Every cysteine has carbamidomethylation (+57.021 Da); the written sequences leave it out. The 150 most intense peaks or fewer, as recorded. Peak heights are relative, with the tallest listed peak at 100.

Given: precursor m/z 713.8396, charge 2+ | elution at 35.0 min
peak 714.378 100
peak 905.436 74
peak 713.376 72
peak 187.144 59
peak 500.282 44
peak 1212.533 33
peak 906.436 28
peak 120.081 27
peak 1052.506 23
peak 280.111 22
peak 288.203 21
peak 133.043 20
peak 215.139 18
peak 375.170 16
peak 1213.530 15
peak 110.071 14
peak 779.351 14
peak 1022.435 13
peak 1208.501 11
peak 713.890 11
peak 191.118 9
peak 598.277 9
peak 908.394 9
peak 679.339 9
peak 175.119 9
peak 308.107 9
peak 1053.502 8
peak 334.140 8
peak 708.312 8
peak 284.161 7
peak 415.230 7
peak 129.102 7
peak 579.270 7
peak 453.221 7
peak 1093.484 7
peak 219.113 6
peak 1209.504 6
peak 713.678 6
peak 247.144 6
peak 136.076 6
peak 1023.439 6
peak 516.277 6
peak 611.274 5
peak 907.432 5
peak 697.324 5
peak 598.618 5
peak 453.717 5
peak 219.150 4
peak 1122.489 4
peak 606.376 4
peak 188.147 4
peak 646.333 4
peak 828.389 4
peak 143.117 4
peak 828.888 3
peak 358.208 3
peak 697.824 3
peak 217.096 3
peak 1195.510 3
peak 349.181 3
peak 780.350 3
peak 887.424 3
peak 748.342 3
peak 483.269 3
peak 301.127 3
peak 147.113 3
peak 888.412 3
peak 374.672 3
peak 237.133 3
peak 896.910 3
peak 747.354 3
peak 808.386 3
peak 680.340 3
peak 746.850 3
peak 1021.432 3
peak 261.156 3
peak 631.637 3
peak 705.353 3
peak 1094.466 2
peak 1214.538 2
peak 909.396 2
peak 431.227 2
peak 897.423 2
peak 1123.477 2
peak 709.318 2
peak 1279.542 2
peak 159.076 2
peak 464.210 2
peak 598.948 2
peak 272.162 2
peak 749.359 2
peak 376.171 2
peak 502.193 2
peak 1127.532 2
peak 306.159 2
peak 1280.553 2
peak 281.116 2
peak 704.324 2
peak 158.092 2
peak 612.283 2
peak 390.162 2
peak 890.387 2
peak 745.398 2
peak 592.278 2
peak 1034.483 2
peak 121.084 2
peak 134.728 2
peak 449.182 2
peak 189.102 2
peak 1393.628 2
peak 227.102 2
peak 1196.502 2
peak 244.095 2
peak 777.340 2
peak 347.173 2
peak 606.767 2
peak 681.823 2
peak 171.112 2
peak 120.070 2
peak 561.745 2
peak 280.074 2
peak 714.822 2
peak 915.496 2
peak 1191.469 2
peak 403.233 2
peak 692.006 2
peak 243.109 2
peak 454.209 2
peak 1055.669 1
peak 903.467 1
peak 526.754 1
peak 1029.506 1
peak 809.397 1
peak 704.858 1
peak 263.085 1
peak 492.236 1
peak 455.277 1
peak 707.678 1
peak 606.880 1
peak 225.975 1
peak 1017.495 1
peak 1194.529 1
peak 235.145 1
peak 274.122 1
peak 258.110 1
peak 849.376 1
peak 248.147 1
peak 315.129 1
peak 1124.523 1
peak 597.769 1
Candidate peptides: {"TICFPEYTGPNK": 0.99}
Modifications: only the fixed ones
Theoretical neutral mass: 1425.6599 Da
Mass error: +3.4 ppm
Matched intensity: 43%
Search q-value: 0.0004
Measured neutral mass: 1425.665 Da
Order taken from the database: T1-I2
Interpreted peaks:
y1	147.113
y2	261.156
y3	358.208
y4	415.230
y5	516.277
y6	679.339
y7	808.386
y8	905.436
y8²⁺	453.221
y9	1052.506
y9²⁺	526.754
y10	1212.533
y10²⁺	606.767
b2	215.139
b3	375.170
b6	748.342
y1-H2O	129.102
y8-H2O	887.424
y8-NH3	888.412
y9-H2O	1034.483
y10-H2O	1194.529
y10-NH3	1195.510
y10-H2O²⁺	597.769
a2	187.144
a3	347.173
TG internal	159.076
PE internal	227.102
IC internal	274.122
CF-CO internal	280.111
CF internal	308.107
immonium F	120.081
immonium C(cam)	133.043
immonium Y	136.076
immonium F M+1	121.084
a2 M+1	188.147
CF-CO internal M+1	281.116
b3 M+1	376.171
y6 M+1	680.340
y8 M+1	906.436
y8 M+2	907.432
y9 M+1	1053.502
y10 M+1	1213.530
y10 M+2	1214.538

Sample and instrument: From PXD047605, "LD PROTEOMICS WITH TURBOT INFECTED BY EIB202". Sample origin: Scophthalmus maximus. Sample details: material: liver lipid droplets; time: 48 hours post-injection; treatment: PBS injection (control). Protease: trypsin. Instrument = Q Exactive HF; fragmentation = HCD.